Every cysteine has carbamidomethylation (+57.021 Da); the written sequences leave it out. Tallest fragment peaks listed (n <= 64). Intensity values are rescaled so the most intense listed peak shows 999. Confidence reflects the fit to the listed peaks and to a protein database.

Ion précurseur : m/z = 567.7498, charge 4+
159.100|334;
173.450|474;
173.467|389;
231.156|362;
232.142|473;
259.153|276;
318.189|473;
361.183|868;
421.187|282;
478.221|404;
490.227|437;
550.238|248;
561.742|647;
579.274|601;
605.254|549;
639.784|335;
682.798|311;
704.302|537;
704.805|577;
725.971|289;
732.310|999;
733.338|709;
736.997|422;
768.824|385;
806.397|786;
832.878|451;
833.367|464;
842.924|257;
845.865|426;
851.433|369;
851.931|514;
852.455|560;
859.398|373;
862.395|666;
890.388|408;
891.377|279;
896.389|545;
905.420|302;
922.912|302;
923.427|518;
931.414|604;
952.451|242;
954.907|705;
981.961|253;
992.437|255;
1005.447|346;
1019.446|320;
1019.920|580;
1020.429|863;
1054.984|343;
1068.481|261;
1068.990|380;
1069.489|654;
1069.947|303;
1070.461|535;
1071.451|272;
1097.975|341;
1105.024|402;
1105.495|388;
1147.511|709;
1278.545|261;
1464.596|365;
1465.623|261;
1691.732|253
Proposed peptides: {"GRSCTQVDPEMEEKDEETK": "99%"}
Mods: only the fixed ones; Precursor error: +0.8 ppm; Cleavages seen: 15 of 18; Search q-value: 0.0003; Protein's organism: Mus musculus
Fragment ions: 231.156 is c2, 232.142 is z2, 318.189 is c3, 361.183 is z3, 478.221 is c4, 490.227 is z4, 561.742 is z9(2+), 579.274 is c5, 605.254 is z5, 639.784 is c11(2+), 704.302 is c12(2+), 704.805 is c12(2+) iso1, 732.310 is z12(2+), 733.338 is z6, 768.824 is c13(2+), 806.397 is c7, 832.878 is c14(2+), 845.865 is z14(2+), 862.395 is z7, 890.388 is c15(2+), 896.389 is z15(2+), 954.907 is c16(2+), 992.437 is z8+H, 1019.446 is c17(2+), 1019.920 is z17(2+), 1020.429 is z17(2+) iso1, 1069.947 is c18(2+), 1097.975 is z18(2+), 1147.511 is c10, 1278.545 is c11, 1691.732 is z14+H

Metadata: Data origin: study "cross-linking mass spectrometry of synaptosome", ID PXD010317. Derived from Mus musculus. The sample: run type: fraction series; strain: C57BL/6; material: cerebellum; extract: synaptosome fraction; treatment: DSSO cross-linking; fraction: SCX fraction 18. Digestion: trypsin. Fragmentation was carried out by ETD, with LTQ Orbitrap Elite as the instrument.